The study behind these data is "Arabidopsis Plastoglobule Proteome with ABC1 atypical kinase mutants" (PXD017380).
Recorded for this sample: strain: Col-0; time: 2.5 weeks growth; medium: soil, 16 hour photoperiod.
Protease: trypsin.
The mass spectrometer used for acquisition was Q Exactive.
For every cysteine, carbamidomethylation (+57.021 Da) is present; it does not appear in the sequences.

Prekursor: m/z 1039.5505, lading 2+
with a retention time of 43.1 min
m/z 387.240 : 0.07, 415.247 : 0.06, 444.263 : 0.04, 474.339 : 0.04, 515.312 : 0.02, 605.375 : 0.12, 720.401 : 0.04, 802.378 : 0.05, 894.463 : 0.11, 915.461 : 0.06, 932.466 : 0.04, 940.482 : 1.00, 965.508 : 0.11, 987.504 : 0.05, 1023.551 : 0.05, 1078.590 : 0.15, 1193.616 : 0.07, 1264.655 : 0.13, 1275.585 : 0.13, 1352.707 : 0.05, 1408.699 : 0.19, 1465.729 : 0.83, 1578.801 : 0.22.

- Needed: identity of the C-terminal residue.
  It is lysine (K).

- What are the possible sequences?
  VVPGFLGGSADLASSN[+0.9840]MTLLK, firm, 98%

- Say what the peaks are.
  940.482 y19++
1465.729 y15+
1578.801 y16+
1408.699 y14+
1078.590 y10+
1264.655 y12+
605.375 y5+
965.508 y9+
894.463 y8+
1193.616 y11+
720.401 y6+

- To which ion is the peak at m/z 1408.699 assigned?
  mz=1408.699; ion=y14+; description=the last 14 residues (GSADLASSNMTLLK), charge 1+

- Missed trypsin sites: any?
  Missed sites: 0.

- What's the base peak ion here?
  The m/z 940.482 peak is y19++, meaning the last 19 residues (PGFLGGSADLASSNMTLLK), charge 2+.

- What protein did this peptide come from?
  Transketolase-1, chloroplastic (TKL-1, Q8RWV0), residues 447 to 467; the same sequence is also encoded elsewhere (other genes: 1).